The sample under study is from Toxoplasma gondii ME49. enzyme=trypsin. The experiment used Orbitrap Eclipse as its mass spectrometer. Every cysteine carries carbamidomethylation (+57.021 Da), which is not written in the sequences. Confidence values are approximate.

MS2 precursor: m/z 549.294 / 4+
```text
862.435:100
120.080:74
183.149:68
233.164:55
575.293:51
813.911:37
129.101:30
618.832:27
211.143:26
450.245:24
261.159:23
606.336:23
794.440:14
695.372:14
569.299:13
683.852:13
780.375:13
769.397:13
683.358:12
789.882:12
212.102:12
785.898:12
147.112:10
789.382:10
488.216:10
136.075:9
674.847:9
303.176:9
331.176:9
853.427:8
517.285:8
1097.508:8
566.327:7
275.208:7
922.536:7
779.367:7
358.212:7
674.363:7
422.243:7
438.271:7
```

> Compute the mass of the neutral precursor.
2193.147 Da, found by subtracting 1.00728 from the m/z and multiplying the difference by 4.

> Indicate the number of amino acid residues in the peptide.
Residues: 19.

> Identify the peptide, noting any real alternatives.
IFPLPGGFEGEQKVEQYKK, very high, 99%

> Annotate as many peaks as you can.
* 120.080 = imm F
* 129.101 = y1-18
* 136.075 = imm Y
* 147.112 = y1
* 183.149 = int(PL-28)
* 211.143 = int(PL)
* 212.102 = int(PGG)
* 233.164 = a2
* 261.159 = b2
* 275.208 = y2
* 358.212 = b3
* 422.243 = int(PLPGG)
* 438.271 = y3
* 488.216 = int(PGGFE)
* 517.285 = y8-17^2
* 566.327 = y4
* 575.293 = y15^3
* 618.832 = y10^2
* 683.358 = y11^2
* 695.372 = y5
* 794.440 = y6
* 813.911 = y14^2
* 853.427 = y15-18^2
* 862.435 = y15^2
* 922.536 = y7

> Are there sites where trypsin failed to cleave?
missed=2; after K13 and K18.

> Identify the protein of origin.
Rhoptry kinase family protein ROP40 (Incomplete catalytic triad) (ROP40, S8G8N6), residues 251 to 269.

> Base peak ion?
The peak at m/z 862.435 belongs to y15^2, i.e. the last 15 residues (PGGFEGEQKVEQYKK), charge 2+.

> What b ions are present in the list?
b2 and b3.